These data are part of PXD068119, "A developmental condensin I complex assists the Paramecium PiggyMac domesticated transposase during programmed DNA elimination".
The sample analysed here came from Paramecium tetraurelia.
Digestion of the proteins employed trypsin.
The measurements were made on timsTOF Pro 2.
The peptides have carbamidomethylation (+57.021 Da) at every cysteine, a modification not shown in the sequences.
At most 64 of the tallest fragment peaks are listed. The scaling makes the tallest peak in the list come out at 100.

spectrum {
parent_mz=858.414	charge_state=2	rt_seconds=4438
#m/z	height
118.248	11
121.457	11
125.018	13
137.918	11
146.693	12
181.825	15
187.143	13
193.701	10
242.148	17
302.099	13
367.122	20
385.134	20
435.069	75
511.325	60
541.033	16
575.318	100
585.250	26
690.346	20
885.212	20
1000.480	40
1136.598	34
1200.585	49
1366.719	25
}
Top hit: EGDTISIFYDPM(ox)IAK - 90%
Calculated mass: 1714.8124 Da | Explained intensity: 57% | Bonds covered: 5 of 14
Peak annotations: 575.32 (y_5) | 690.35 (y_6) | 1000.48 (y_8) | 1200.59 (y_10) | 302.10 (b_3) | 511.33 (y_5-CH4SO) | 1136.60 (y_10-CH4SO) | 385.13 (b_4-H2O) | 585.25 (b_6-H2O)